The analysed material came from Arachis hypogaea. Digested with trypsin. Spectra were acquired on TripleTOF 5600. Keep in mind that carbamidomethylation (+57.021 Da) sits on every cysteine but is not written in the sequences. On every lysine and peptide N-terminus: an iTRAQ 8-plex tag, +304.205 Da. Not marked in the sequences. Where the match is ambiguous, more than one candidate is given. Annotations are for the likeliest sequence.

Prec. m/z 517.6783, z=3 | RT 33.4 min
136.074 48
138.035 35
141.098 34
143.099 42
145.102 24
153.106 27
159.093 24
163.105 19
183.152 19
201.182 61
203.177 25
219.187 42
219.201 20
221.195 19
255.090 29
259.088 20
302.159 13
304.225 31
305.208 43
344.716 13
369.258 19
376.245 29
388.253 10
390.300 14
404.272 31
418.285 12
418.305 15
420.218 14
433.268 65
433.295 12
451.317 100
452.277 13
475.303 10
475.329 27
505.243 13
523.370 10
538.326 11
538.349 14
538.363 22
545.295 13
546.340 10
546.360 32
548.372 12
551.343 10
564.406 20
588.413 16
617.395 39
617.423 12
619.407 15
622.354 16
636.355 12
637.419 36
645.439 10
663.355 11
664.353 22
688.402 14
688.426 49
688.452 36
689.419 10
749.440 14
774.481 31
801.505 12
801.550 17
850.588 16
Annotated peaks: 451.317 is y1 +K, 538.349 is y2 +S, 637.419 is y3 +V, 433.268 is b1 +Q, 546.360 is b2 +L, 617.395 is b3 +A, 688.426 is b4 +A, 801.505 is b5 +L, 619.407 is y3-H2O
Proposed sequence: QLAALLVSK (prob. 0.99)
Modifications: only the fixed ones; Elemental formula: C57[13C]14H127N17[15N]2O18; Theoretical neutral mass: 1550.0017 Da; Matched intensity: 24%; Bonds covered: 8 of 8; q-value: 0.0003; Observed mass: 1550.013 Da